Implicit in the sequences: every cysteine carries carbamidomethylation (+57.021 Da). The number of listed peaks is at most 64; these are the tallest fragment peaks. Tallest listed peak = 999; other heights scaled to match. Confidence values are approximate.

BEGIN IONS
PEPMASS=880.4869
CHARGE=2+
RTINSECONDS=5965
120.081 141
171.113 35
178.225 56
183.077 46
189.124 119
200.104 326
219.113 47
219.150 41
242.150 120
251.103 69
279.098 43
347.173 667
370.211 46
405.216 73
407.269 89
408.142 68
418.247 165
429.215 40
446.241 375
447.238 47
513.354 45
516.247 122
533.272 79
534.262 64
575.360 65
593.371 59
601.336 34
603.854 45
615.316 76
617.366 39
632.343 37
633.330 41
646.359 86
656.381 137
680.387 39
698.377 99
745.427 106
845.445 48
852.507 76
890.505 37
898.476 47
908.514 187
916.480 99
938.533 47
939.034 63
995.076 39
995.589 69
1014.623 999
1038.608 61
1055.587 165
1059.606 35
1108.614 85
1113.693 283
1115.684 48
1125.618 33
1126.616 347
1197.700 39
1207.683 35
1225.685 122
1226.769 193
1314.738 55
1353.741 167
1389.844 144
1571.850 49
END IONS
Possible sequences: {"AQFVPLPVSVSVEFAVA": "99%"}
Molecular formula: C84H130N18O23; Theoretical neutral mass: 1758.9556 Da; Matched intensity: 39%; Protein match: Alpha-2-HS-glycoprotein (AHSG, P12763); Observed mass: 1758.959 Da; Specificity: one end was not made by the enzyme; Stretches of unproven order: A1-Q2, P5-L6, P7-V8, S9-V10, V12-E13, F14-A15, V16-A17
Peak assignments:
189.124  y2 +VA
1314.738  y13
200.104  b2 +AQ
347.173  b3 +F
446.241  b4 +V
656.381  b6 +PL
852.507  b8 +PV
1038.608  b10 +SV
1125.618  b11 +S
1353.741  b13 +VE
1571.850  b15 +FA
171.113  y2-H2O
242.150  y3-H2O
183.077  b2-NH3
429.215  b4-NH3
1108.614  b11-NH3
1207.683  b12-NH3
418.247  a4
407.269  int VPLP
593.371  int PLPVSV
120.081  imm F

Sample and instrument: The sample was prepared from Mus musculus. Recorded for this sample: strain: MIN6; material: small extracellular vesicles from beta cells. Digestion protease: trypsin. Acquisition details: instrument Orbitrap Fusion Lumos, fragmentation HCD.